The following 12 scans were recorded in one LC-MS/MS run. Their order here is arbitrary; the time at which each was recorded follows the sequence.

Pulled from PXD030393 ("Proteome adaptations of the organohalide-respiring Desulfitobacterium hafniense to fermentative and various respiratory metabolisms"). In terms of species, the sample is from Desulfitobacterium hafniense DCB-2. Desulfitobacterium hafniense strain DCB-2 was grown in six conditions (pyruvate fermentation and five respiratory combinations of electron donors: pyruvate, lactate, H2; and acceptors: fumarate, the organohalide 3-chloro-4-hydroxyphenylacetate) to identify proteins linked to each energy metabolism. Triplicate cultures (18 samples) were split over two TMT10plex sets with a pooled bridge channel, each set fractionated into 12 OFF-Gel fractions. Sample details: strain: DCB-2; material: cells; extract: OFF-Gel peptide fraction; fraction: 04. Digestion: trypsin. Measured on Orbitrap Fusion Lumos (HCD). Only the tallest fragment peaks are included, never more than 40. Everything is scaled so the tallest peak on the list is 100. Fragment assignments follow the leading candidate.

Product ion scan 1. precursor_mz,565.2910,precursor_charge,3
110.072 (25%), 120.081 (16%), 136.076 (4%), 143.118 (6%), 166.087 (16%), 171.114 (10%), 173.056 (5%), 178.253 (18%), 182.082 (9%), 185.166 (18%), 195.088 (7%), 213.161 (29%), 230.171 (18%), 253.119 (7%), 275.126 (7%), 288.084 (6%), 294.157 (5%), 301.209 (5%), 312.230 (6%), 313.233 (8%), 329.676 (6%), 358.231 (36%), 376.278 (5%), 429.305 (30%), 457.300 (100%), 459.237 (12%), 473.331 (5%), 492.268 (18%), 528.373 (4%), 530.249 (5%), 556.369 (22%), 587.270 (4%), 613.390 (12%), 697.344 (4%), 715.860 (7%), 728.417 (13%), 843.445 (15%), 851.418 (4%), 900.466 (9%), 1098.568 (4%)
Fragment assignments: 166.087 = y1 | 459.237 = y4 | 697.344 = y6 | 851.418 = y8 | 301.209 = b1 | 358.231 = b2 | 457.300 = b3 | 556.369 = b4 | 613.390 = b5 | 728.417 = b6 | 843.445 = b7 | 900.466 = b8 | 1098.568 = b10 | 429.305 = a3 | 528.373 = a4 | 173.056 = internal GD | 195.088 = internal HG | 275.126 = internal HH | 288.084 = internal GDD | 294.157 = internal HGV | 530.249 = internal PTHHG | 110.072 = imm H | 120.081 = imm F | 230.171 = whole tag
Call: [TMT6plex]-AGVVGDDGPTHHGVF (0.99)
RT (min): 71.8

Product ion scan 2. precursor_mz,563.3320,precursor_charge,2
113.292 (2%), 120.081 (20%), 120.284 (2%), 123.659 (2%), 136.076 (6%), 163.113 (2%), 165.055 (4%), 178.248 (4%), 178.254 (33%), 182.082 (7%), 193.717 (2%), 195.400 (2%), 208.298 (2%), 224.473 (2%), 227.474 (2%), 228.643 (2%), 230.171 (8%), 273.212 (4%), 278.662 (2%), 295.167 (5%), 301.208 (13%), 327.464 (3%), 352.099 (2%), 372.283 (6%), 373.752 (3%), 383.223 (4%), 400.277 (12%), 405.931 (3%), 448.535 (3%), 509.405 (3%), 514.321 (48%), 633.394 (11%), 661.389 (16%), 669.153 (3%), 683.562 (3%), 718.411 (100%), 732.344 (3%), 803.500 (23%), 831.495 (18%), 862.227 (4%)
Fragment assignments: 182.082 = y1 | 295.167 = y2 | 301.208 = b1 | 400.277 = b2 | 514.321 = b3 | 661.389 = b4 | 718.411 = b5 | 831.495 = b6 | 273.212 = a1 | 372.283 = a2 | 633.394 = a4 | 803.500 = a6 | 120.081 = imm F | 136.076 = imm Y | 230.171 = whole tag
Call: [TMT6plex]-AVNFGLIY (0.99)
RT (min): 117.2

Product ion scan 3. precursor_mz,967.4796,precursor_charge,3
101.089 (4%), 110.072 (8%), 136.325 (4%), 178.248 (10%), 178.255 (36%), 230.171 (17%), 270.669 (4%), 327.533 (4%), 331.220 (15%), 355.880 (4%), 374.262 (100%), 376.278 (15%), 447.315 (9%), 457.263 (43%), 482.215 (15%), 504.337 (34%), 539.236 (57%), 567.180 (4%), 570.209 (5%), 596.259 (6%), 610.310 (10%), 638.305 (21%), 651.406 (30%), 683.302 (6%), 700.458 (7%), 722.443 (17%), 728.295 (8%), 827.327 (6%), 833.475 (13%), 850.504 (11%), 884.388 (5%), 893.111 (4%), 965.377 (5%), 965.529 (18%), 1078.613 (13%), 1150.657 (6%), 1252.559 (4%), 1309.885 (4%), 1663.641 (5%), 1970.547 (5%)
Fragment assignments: 376.278 = y1 | 447.315 = y2 | 504.337 = y3 | 651.406 = y4 | 722.443 = y5 | 850.504 = y6 | 965.529 = y7 | 1078.613 = y8 | 331.220 = b1 | 482.215 = b2 | 539.236 = b3 | 638.305 = b4 | 833.475 = y6-17 | 610.310 = a4 | 110.072 = imm H | 230.171 = whole tag
Call: [TMT6plex]-TC[Trioxidation]GVC[Carbamidomethyl]AGSHGWASSLALDQAFGAK[TMT6plex] (0.90)
RT (min): 105.9

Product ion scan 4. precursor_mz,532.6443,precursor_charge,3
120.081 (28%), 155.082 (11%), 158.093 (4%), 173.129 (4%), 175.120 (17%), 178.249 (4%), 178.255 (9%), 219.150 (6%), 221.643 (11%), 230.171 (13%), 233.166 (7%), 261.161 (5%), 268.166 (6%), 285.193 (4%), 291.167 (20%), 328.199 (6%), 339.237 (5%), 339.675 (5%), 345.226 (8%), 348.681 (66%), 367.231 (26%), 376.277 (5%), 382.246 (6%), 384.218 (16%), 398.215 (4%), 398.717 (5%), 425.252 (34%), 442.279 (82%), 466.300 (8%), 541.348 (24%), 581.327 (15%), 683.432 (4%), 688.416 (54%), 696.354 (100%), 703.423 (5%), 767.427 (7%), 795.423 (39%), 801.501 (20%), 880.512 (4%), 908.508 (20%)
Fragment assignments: 175.120 = y1 | 345.226 = y3 | 442.279 = y4 | 221.643 = y4^2 | 541.348 = y5 | 688.416 = y6 | 801.501 = y7 | 367.231 = b1 | 466.300 = b2 | 581.327 = b3 | 291.167 = b3^2 | 696.354 = b4 | 348.681 = b4^2 | 795.423 = b5 | 398.215 = b5^2 | 908.508 = b6 | 158.093 = y1-17 | 328.199 = y3-17 | 425.252 = y4-17 | 339.675 = b4-18^2 | 339.237 = a1 | 767.427 = a5 | 880.512 = a6 | 155.082 = internal PG | 233.166 = internal LF-28 | 261.161 = internal LF | 268.166 = internal PGI | 120.081 = imm F | 230.171 = whole tag
Call: [TMT6plex]-HVDDVLFVPGIR (0.99)
RT (min): 94.0

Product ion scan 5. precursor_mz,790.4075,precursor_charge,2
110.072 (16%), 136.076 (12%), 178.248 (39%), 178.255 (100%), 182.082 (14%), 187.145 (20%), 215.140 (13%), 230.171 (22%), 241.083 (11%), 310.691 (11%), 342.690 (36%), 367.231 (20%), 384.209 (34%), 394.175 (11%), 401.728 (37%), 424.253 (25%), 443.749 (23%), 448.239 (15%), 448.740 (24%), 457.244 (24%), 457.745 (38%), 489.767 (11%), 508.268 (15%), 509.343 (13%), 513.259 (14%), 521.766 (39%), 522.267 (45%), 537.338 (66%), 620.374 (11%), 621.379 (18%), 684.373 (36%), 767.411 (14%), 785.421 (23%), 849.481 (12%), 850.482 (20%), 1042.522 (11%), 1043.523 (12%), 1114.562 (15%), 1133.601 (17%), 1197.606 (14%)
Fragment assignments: 182.082 = y1 | 367.231 = b1 | 424.253 = b2 | 537.338 = b3 | 684.373 = b4 | 785.421 = b5 | 457.244 = b6^2 | 1042.522 = b7 | 521.766 = b7^2 | 620.374 = b4-64 | 767.411 = b5-18 | 849.481 = b6-64 | 448.239 = b6-18^2 | 509.343 = a3 | 110.072 = imm H | 136.076 = imm Y | 230.171 = whole tag | 522.267 = b7^2 iso1 | 1043.523 = b7 iso1
Call: [TMT6plex]-HGLM[Oxidation]TQEATLAY (0.99)
RT (min): 73.7

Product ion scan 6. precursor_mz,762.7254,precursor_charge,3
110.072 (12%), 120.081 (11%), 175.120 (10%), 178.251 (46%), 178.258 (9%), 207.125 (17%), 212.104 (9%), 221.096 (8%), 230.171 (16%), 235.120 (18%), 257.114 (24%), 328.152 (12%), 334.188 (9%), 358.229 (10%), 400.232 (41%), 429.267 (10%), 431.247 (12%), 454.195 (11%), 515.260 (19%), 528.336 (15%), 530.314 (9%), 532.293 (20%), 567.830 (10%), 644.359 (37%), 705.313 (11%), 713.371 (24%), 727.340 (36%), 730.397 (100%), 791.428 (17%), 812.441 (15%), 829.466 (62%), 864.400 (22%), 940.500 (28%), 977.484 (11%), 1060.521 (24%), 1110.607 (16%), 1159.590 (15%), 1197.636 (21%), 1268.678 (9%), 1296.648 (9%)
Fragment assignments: 175.120 = y1 | 400.232 = y4 | 515.260 = y5 | 727.340 = y7 | 864.400 = y8 | 977.484 = y9 | 358.229 = b1 | 429.267 = b2 | 528.336 = b3 | 730.397 = b5 | 829.466 = b6 | 532.293 = b8^2 | 1060.521 = y10-64 | 1159.590 = y11-64 | 1296.648 = y12-64 | 713.371 = b5-17 | 812.441 = b6-17 | 207.125 = internal PH-28 | 235.120 = internal PH | 334.188 = internal VPH | 110.072 = imm H | 230.171 = whole tag
Call: [TMT6plex]-QAVSDVPHVM[Oxidation]IHPDDAGPR (0.98)
RT (min): 68.5

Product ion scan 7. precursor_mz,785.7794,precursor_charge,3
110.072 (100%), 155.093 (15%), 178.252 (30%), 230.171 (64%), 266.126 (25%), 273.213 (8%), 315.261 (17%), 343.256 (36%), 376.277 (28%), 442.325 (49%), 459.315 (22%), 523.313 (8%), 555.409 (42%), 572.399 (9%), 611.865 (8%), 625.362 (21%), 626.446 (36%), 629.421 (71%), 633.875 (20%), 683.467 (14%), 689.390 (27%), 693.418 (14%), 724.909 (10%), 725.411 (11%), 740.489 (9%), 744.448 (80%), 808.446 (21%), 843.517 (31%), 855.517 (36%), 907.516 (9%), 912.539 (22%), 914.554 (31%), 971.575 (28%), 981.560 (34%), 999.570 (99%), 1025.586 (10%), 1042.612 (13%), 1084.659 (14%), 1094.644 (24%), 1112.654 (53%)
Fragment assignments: 376.277 = y1 | 523.313 = y2 | 693.418 = y4 | 808.446 = y5 | 907.516 = y6 | 343.256 = b1 | 442.325 = b2 | 555.409 = b3 | 626.446 = b4 | 683.467 = b5 | 740.489 = b6 | 855.517 = b7 | 912.539 = b8 | 999.570 = b9 | 1112.654 = b10 | 625.362 = b11^2 | 689.390 = b12^2 | 724.909 = b13^2 | 459.315 = y2-64 | 572.399 = y3-64 | 629.421 = y4-64 | 744.448 = y5-64 | 843.517 = y6-64 | 914.554 = y7-64 | 1042.612 = y8-64 | 981.560 = b9-18 | 1094.644 = b10-18 | 315.261 = a1 | 971.575 = a9 | 1084.659 = a10 | 266.126 = internal HQ | 110.072 = imm H | 230.171 = whole tag | 725.411 = b13^2 iso1
Call: [TMT6plex]-LVIAGGDGSIHQAVN[Deamidated]GLM[Oxidation]K[TMT6plex] (0.99)
RT (min): 87.0

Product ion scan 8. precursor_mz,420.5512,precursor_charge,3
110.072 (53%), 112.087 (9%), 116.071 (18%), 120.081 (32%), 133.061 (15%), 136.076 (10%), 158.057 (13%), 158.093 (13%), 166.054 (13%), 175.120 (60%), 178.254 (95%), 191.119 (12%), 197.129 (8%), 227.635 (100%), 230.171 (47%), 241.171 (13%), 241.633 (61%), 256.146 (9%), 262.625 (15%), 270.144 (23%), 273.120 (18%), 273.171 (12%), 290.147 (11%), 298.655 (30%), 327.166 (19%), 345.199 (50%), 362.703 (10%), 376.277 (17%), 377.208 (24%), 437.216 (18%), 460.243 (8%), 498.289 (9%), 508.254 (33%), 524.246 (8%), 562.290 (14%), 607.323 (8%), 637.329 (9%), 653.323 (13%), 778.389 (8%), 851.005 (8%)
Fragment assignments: 175.120 = y1 | 290.147 = y2 | 437.216 = y3 | 508.254 = y4 | 607.323 = y5 | 778.389 = y8 | 345.199 = b1 | 241.633 = b2^2 | 270.144 = b3^2 | 298.655 = b4^2 | 653.323 = b5 | 327.166 = b5^2 | 158.093 = y1-17 | 273.120 = y2-17 | 110.072 = imm H | 112.087 = imm R-17 | 120.081 = imm F | 230.171 = whole tag
Call: [TMT6plex]-N[Deamidated]HGGGVAFDR (0.99)
RT (min): 51.4

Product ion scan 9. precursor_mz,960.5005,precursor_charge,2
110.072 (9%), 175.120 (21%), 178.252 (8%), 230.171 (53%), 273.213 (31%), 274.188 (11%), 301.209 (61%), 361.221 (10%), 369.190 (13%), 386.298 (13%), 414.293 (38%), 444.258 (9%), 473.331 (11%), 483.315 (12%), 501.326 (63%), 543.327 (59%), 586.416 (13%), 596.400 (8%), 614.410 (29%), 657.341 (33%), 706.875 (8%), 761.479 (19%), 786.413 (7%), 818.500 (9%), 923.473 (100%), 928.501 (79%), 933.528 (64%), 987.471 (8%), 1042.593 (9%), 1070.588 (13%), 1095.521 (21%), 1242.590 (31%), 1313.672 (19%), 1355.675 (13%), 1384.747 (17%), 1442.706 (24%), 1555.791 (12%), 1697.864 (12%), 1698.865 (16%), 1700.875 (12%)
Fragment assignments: 175.120 = y1 | 274.188 = y2 | 361.221 = y3 | 987.471 = y8 | 301.209 = b1 | 414.293 = b2 | 501.326 = b3 | 614.410 = b4 | 761.479 = b5 | 818.500 = b6 | 933.528 = b7 | 1070.588 = b8 | 1313.672 = b10 | 657.341 = b10^2 | 706.875 = b11^2 | 444.258 = y4-64 | 543.327 = y5-64 | 786.413 = y7-64 | 923.473 = y8-64 | 1095.521 = y10-64 | 1242.590 = y11-64 | 1355.675 = y12-64 | 1442.706 = y13-64 | 1555.791 = y14-64 | 483.315 = b3-18 | 596.400 = b4-18 | 273.213 = a1 | 386.298 = a2 | 473.331 = a3 | 586.416 = a4 | 1042.593 = a8 | 928.501 = precursor-64^2 | 110.072 = imm H | 230.171 = whole tag
Call: [TMT6plex]-ALSIFGDHQDVM[Oxidation]SVR (0.99)
RT (min): 85.5

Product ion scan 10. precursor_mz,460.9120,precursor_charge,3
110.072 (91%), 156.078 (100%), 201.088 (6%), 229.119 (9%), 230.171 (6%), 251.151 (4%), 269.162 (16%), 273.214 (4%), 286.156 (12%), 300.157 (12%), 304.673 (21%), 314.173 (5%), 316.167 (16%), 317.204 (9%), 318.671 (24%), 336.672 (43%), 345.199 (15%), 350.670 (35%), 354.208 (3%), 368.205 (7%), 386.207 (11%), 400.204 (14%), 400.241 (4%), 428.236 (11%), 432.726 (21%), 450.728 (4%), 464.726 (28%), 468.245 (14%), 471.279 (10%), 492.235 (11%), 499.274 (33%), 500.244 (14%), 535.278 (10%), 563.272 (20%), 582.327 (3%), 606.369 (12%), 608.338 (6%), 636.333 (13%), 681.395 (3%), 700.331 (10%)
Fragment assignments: 156.078 = y1 | 269.162 = y2 | 582.327 = y5 | 681.395 = y6 | 345.199 = b1 | 492.235 = b2 | 563.272 = b3 | 700.331 = b4 | 350.670 = b4^2 | 400.204 = b5^2 | 464.726 = b6^2 | 500.244 = b7^2 | 251.151 = y2-18 | 428.236 = b2-64 | 499.274 = b3-64 | 636.333 = b4-64 | 317.204 = a1 | 535.278 = a3 | 201.088 = internal EA | 229.119 = internal VE | 300.157 = internal VEA | 314.173 = internal EAI | 110.072 = imm H | 230.171 = whole tag
Call: [TMT6plex]-DM[Oxidation]AHVEAIIH (0.99)
RT (min): 65.4

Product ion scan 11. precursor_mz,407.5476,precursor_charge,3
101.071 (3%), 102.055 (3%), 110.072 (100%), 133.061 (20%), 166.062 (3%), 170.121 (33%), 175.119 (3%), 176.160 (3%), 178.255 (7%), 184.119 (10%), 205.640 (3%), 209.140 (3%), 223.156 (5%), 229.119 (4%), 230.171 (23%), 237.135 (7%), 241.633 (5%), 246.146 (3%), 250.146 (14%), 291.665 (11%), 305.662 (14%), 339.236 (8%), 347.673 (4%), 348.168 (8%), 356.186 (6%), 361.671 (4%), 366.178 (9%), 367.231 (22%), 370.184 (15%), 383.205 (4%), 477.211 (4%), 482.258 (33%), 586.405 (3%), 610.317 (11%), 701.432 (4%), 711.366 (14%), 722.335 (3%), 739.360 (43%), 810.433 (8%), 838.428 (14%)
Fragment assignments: 133.061 = y1 | 246.146 = y2 | 383.205 = y3 | 367.231 = b1 | 184.119 = b1^2 | 482.258 = b2 | 241.633 = b2^2 | 610.317 = b3 | 305.662 = b3^2 | 739.360 = b4 | 370.184 = b4^2 | 838.428 = b5 | 229.119 = y2-17 | 366.178 = y3-17 | 722.335 = b4-17 | 361.671 = b4-17^2 | 339.236 = a1 | 711.366 = a4 | 810.433 = a5 | 209.140 = internal VH-28 | 237.135 = internal VH | 101.071 = imm Q | 102.055 = imm E | 110.072 = imm H | 230.171 = whole tag
Call: [TMT6plex]-HDQEVHLN (0.99)
RT (min): 47.2

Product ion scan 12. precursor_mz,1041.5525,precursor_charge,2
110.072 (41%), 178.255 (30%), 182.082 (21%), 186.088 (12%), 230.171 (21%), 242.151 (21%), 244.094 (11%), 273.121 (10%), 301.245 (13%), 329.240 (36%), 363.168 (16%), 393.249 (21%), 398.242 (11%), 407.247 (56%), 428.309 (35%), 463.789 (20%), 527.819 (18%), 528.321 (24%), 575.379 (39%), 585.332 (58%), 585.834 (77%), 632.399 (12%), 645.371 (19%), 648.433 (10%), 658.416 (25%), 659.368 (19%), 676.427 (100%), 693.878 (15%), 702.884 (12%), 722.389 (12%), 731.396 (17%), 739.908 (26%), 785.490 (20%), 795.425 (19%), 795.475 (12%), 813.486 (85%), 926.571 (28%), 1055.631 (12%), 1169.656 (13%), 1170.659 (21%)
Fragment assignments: 182.082 = y1 | 329.240 = b1 | 428.309 = b2 | 575.379 = b3 | 676.427 = b4 | 813.486 = b5 | 926.571 = b6 | 1169.656 = b8 | 585.332 = b8^2 | 363.168 = y3-18 | 658.416 = b4-18 | 795.475 = b5-18 | 301.245 = a1 | 648.433 = a4 | 785.490 = a5 | 186.088 = internal GQ | 242.151 = internal IQ | 244.094 = internal QD | 273.121 = internal SGQ | 110.072 = imm H | 230.171 = whole tag | 585.834 = b8^2 iso1
Call: [TMT6plex]-VVFTHIQDFSGQIQAY (0.99)
RT (min): 106.5